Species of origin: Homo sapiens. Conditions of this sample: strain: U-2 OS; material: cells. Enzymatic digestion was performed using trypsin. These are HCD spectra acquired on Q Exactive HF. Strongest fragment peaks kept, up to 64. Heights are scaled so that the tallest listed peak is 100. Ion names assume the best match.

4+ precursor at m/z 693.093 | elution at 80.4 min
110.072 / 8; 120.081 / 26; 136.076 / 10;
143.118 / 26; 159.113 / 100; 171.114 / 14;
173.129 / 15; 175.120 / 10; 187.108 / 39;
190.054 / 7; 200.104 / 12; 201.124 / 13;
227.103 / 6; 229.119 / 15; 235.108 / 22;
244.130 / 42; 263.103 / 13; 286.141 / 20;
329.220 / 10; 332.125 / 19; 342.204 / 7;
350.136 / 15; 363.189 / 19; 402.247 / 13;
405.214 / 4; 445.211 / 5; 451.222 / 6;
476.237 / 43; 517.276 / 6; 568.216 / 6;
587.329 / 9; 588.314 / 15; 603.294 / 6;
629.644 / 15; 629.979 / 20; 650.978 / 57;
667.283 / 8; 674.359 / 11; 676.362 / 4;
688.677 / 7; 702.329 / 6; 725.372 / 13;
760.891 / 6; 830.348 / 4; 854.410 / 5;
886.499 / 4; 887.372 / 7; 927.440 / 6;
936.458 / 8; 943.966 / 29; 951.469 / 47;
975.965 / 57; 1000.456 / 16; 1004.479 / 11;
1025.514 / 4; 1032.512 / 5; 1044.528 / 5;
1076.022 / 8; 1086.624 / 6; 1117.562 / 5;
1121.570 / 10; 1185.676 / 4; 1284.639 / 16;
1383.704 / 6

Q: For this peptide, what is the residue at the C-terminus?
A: R, arginine.

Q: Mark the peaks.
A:
y_1 +R	175.12
y_3 +NL	402.25
y_4 +D	517.28
y_5 +A	588.31
y_6 +H	725.37
y_6++	363.19
y_7 +E	854.41
y_8 +P	951.47
y_8++	476.24
y_10 +GI	1121.57
y_11 +Y	1284.64
y_12 +V	1383.70
y_13++ +H	760.89
y_16++ +GM[Oxidation]E	927.44
y_17++ +P	975.97
y_17+++	650.98
y_18++ +L	1032.51
y_18+++	688.68
y_19++ +S	1076.02
b_2 +SV	187.11
b_3 +G	244.13
y_17-CH4SO++	943.97
a_2	159.11
internal-GL-CO	143.12
internal-GL	171.11
internal-SL-CO	173.13
internal-SL	201.12
internal-PE	227.10
internal-LD	229.12
internal-FS	235.11
internal-DF	263.10
internal-GLD	286.14
internal-DFS-H2O	332.13
internal-DFS	350.14
imm(H)	110.07
imm(F)	120.08
imm(Y)	136.08

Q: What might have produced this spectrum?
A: SVGLDFSLPGM[Oxidation]EHVYGIPEHADNLR
Match probability: 95%

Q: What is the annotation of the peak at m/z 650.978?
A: m/z 650.978 is labelled y_17+++, which refers to the last 17 residues (PGMEHVYGIPEHADNLR), charge 3+.

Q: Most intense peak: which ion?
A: You are looking at a_2 at m/z 159.113, which corresponds to the first 2 residues (SV), charge 1+, minus CO.

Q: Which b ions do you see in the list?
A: b2 and b3.

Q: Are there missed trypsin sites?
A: No missed cleavages.